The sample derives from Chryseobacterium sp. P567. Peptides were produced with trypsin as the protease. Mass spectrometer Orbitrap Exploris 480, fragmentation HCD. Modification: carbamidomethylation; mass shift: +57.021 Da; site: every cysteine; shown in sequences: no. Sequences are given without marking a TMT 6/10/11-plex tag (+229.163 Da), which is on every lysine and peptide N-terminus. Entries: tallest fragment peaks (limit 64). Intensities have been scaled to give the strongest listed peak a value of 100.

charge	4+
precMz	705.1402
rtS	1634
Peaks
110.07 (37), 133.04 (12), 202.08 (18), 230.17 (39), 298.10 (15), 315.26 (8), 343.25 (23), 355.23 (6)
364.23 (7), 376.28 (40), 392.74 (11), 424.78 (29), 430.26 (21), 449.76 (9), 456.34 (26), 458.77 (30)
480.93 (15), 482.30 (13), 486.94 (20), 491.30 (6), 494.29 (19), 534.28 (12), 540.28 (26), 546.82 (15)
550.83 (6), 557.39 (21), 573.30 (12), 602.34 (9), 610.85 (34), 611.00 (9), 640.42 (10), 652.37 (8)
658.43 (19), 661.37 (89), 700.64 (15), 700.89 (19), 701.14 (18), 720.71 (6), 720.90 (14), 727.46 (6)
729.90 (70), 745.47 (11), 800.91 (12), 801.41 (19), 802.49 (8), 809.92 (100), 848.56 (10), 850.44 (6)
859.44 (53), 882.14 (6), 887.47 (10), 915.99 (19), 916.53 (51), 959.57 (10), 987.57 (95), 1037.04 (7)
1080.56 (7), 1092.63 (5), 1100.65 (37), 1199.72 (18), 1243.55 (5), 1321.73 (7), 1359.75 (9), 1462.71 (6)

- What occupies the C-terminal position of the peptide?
  Lysine, written K.

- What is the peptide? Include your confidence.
  IITTSGGGALVCHTQEDKDK (firm)

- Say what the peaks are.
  {"809.92": "y9²⁺", "987.57": "b9", "661.37": "y7²⁺", "729.90": "y8²⁺", "859.44": "y10²⁺", "916.53": "b8", "376.28": "y1", "230.17": "cleaved tag", "1100.65": "b10", "110.07": "imm H", "610.85": "y6²⁺", "424.78": "y3²⁺", "540.28": "y9³⁺", "456.34": "b2", "343.25": "b1", "557.39": "b3", "486.94": "y8³⁺", "658.43": "b4", "700.89": "parent-NH3⁴⁺", "915.99": "y11²⁺", "801.41": "y9-NH3²⁺", "1199.72": "b11", "701.14": "parent-NH3⁴⁺ 13C", "546.82": "y5²⁺", "298.10": "CH internal", "700.64": "parent-H2O⁴⁺", "720.90": "y8-H2O²⁺", "482.30": "y4²⁺", "573.30": "y10³⁺", "133.04": "imm C(cam)", "800.91": "y9-H2O²⁺", "745.47": "b5", "640.42": "b4-H2O", "959.57": "a9", "848.56": "y3", "602.34": "y6-NH3²⁺", "611.00": "y11³⁺", "1359.75": "b12", "802.49": "b6", "315.26": "a1", "652.37": "y7-H2O²⁺", "1321.73": "y7", "1037.04": "y15²⁺", "1080.56": "y16²⁺", "491.30": "y2", "727.46": "b5-H2O", "850.44": "y10-H2O²⁺", "720.71": "y16³⁺", "1092.63": "y5"}

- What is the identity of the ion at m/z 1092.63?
  Identity of m/z 1092.63: y5 - the last 5 residues (EDKDK), charge 1+.

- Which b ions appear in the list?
  b1, b2, b3, b4, b5, b6, b8, b9, b10, b11 and b12.

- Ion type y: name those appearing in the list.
  y1, y2, y3, y4, y5, y6, y7, y8, y9, y10, y11, y15 and y16.

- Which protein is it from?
  GDP-perosamine synthase (EU348_05020, A0A411DJP1, Chryseobacterium indologenes), residues 192 to 211.